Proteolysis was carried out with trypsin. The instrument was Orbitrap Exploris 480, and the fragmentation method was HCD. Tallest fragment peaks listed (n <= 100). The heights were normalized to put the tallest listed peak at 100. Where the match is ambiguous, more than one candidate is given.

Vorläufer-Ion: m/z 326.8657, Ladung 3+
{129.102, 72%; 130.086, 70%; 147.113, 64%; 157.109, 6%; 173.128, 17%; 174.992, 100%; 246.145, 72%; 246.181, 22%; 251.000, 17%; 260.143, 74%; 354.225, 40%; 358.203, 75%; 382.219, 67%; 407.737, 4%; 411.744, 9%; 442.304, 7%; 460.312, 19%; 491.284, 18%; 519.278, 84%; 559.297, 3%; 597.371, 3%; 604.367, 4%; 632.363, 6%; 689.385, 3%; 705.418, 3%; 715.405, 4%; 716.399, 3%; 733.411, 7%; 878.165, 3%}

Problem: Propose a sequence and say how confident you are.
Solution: RPGAHLTVK
How sure: almost certain, 99%
Runners-up: -

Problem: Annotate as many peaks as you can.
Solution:
y1-H2O+ 129.102
y1-NH3+ 130.086
y1+ 147.113
y2+ 246.181
b5++ 260.143
a4+ 354.225
b7-H2O++ 358.203
b4+ 382.219
b8-H2O++ 407.737
y8++ 411.744
y4-H2O+ 442.304
y4+ 460.312
a5+ 491.284
b5+ 519.278
y5+ 597.371
a6+ 604.367
b6+ 632.363
a7+ 705.418
b7-H2O+ 715.405
b7+ 733.411